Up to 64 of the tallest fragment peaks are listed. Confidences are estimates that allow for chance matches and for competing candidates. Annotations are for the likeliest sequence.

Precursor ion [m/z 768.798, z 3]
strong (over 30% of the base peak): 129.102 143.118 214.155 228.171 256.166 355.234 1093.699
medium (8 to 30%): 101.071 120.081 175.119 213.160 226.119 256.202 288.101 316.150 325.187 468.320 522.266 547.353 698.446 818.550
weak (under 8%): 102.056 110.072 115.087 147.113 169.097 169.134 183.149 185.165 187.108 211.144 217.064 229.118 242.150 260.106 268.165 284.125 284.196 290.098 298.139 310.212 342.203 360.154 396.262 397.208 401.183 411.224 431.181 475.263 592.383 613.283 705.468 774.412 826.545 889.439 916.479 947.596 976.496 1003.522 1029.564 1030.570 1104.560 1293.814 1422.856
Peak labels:
102.056  immonium E
129.102  a1
147.113  y1
169.097  PA internal
183.149  IP-CO internal
185.165  VL-CO internal
187.108  SV internal
211.144  IP internal
213.160  VL internal
228.171  a2
229.118  LD internal
256.166  b2
268.165  PAV internal
298.139  LDS-H2O internal
310.212  PVL internal
316.150  LDS internal
342.203  LLD internal
355.234  b3
396.262  PAVK internal
431.181  DSVE internal
468.320  b4
547.353  y10²⁺
592.383  PAVKPV internal
698.446  y6
826.545  y7
1093.699  y10
1293.814  y12
1422.856  y13
Putative IDs:
* [Carbamidomethyl]-VVVLLDSVESIPAVKPVLLEK [possible]
Precursor neutral mass: 2303.372 Da

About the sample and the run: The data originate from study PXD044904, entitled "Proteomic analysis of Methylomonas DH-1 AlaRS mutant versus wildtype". Sampled organism(s): Methylomonas sp. Cell lysate proteins (100 µg) in TEAB reduced with DTT, alkylated with IAA, trypsin-digested, desalted on Oasis HLB; nanoLC on PepMap C18 50 cm, 130 min gradient; Q Exactive Plus positive mode, data-dependent top 12. Sample conditions: strain: DH-1; material: cells; medium: nitrate mineral salts medium with 20% methane. The enzyme used for digestion was trypsin. Spectra were acquired by HCD fragmentation; the instrument was Q Exactive Plus.